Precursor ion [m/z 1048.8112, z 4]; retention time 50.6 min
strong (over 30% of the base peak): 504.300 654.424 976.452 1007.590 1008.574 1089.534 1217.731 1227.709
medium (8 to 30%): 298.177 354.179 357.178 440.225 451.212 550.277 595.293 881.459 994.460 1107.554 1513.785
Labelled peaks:
mz,ion
654.424,y6
1007.590,y10
504.300,y10^2+
1217.731,y12
451.212,b4
550.277,b5
994.460,b9
1107.554,b10
976.452,b9-H2O
1089.534,b10-H2O
298.177,internal-SIP
354.179,internal-PGAQ
357.178,internal-IQD
Proposed sequence: NAQHVEVESIPLPDM(+15.99)PHAPSNILIQDIPLPGAQPPSILK (0.60); or something else (0.40)

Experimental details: The sample under study is from Homo sapiens. The sample: strain: Flp-In T-REx HEK293; material: cell lysate; genotype: stable expression of EGFP-CALCOCO1; treatment: bait: EGFP-CALCOCO1; extract: GFP immunoprecipitate. The digest was prepared with trypsin. Spectra were acquired by HCD fragmentation; the instrument was Q Exactive.